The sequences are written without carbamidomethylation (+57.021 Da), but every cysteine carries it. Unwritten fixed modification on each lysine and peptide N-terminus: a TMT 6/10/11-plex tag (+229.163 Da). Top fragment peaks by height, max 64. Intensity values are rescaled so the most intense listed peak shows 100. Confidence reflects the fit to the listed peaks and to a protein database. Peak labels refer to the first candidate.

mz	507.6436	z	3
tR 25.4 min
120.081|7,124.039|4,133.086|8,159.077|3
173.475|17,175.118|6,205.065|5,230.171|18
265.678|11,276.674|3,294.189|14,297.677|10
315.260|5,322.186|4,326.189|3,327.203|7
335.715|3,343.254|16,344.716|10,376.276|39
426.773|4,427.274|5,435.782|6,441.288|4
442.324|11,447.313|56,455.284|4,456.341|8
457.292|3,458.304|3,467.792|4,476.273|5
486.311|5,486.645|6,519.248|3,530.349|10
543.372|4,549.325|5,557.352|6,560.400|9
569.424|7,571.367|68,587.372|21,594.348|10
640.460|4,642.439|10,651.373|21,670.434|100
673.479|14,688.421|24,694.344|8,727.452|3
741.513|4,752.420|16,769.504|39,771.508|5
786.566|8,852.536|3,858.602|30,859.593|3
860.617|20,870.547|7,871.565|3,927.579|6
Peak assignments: 376.28 = y1 +K; 447.31 = y2 +A; 594.35 = y3 +M(ox); 297.68 = y3++; 651.37 = y4 +G; 326.19 = y4++; 752.42 = y5 +T; 343.25 = b1 +L; 442.32 = b2 +V; 571.37 = b3 +E; 670.43 = b4 +V; 769.50 = b5 +V; 870.55 = b6 +T; 927.58 = b7 +G; 530.35 = y3-CH4SO; 265.68 = y3-CH4SO++; 587.37 = y4-CH4SO; 294.19 = y4-CH4SO++; 688.42 = y5-CH4SO; 852.54 = b6-H2O; 315.26 = a1; 543.37 = a3; 642.44 = a4; 741.51 = a5; 486.31 = precursor-CH4SO+++; 159.08 = internal TG; 205.07 = internal GM(ox); 230.17 = whole tag; 486.65 = precursor-CH4SO+++ isotope
Suggested sequence: LVEVVTGM(ox)AK
Assignment confidence: secure, 99%
Modifications: oxidation on M8
Calculated mass: 1519.9049 Da
Error: +2.6 ppm
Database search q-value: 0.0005
Protein: Calcium-transporting ATPase (CHLRE_12g505350v5, A0A2K3D2Z5)
Species: Chlamydomonas reinhardtii

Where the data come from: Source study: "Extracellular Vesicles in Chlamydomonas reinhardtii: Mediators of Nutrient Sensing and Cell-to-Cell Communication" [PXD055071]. Organism: Chlamydomonas reinhardtii. Recorded for this sample: material: extracellular vesicles from culture medium. Protease used: trypsin. Fragmentation: HCD; instrument: Orbitrap Fusion.